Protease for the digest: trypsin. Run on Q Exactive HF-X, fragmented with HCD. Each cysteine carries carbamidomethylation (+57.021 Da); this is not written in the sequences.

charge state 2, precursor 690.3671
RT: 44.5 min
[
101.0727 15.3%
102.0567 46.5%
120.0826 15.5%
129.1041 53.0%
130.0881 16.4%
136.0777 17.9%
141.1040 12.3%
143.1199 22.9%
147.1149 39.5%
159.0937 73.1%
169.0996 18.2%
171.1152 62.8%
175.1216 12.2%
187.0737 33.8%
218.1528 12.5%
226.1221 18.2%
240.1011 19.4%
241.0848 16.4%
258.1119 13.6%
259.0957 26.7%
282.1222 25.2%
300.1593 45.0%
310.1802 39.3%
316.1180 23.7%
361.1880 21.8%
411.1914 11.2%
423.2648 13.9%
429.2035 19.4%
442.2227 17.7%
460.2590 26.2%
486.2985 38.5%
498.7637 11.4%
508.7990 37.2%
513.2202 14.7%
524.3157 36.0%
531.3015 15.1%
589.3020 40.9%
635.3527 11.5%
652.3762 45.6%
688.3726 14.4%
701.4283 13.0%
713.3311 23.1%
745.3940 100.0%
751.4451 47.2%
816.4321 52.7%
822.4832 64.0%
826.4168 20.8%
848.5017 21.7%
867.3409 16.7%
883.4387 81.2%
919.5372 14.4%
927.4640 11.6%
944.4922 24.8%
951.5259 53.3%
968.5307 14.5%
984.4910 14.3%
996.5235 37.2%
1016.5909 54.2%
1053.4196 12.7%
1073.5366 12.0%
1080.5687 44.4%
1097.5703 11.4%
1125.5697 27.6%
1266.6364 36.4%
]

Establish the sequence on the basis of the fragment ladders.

The neutral mass of the precursor (m/z 690.3671, 2+) is 1378.720 Da.

y-ion series, C-terminus onward, starting at 19.018 (water plus a proton):
y1 147.1149: +128.0971 = K
y2 310.1802: +163.0653 = Y
y3 423.2648: +113.0846 = L/I
y4 524.3157: +101.0509 = T
y5 652.3762: +128.0605 = Q
y6 751.4451: +99.0689 = V
y7 822.4832: +71.0381 = A
y8 951.5259: +129.0427 = E
y9 1080.5687: +129.0428 = E
y ion 1266.6364: +186.0677 = perhaps W, or A + D, or E + G (order unknown)
From the end of the y ladder to the whole peptide (MH+): 113.09 = L/I

b series, read from the N-terminus, beginning at a proton (1.007):
b2 171.1152: +170.1079 = perhaps A + V, or G + L/I (order unknown)
b3 300.1593: +129.0441 = E
b4 429.2035: +129.0442 = E

b 171.1152 plus y 1266.6364 differs from the neutral mass plus two protons by 57.02 = G

Assigned peptide LGEEEAVQTLYK, theoretical mass 1378.698 Da. These steps cannot tell L from I.

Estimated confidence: high
Matched peaks: 101.0727 imm. Q; 102.0567 imm. E; 129.1041 y1-H2O; 130.0881 y1-NH3; 136.0777 imm. Y; 143.1199 a2; 147.1149 y1; 171.1152 b2; 300.1593 b3; 310.1802 y2; 316.1180 internal-GEE; 411.1914 b4-H2O; 423.2648 y3; 429.2035 b4; 524.3157 y4; 635.3527 y5-NH3; 652.3762 y5; 751.4451 y6; 822.4832 y7; 951.5259 y8; 1080.5687 y9; 1266.6364 y11
Probably co-isolated: RPNTDELGLEQAGVEVGER (3+, m/z 690.36): 175.1216 y1; 361.1880 y3; 460.2590 y4; 589.3020 y5; 688.3726 y6; 713.3311 b6; 745.3940 y7; 816.4321 y8; 826.4168 b7; 883.4387 b8; 944.4922 y9; 996.5235 b9; 1073.5366 y10; 1125.5697 b10